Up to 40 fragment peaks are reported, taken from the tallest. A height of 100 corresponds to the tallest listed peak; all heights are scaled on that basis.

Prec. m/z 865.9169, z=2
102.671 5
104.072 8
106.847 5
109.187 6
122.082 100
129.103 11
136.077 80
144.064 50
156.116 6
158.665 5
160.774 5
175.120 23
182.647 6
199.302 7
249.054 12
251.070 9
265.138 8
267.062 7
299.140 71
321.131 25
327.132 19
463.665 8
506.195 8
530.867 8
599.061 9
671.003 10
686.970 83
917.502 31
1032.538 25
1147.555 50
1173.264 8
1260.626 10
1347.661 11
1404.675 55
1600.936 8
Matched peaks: y1 at 175.120 | y8 at 917.502 | y9 at 1032.538 | y10 at 1147.555 | y11 at 1260.626 | y12 at 1347.661 | y13 at 1404.675 | b2 at 327.132 | a2 at 299.140 | imm. Y at 136.077
ID: YYGSLDDTEAQTVIR
Confidence: 0.99
Mods: none | Molecular formula: C75H115N19O28 | Calculated mass: 1729.8159 Da | Bonds covered: 7 of 14 | Source protein: Uncharacterized protein (GSPATT00020858001, A0DVY8) | Residues: 1175-1189 | Order not fixed by the main ion series: T8-I14

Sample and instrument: Species sampled: Paramecium tetraurelia. Sample conditions: material: whole-cell extract; time: beginning of sexual cycle (meiosis); medium: WGP medium, then starved; extract: anti-FLAG immunoprecipitate. Enzymatic digestion was performed using trypsin. Spectra were acquired on Q Exactive.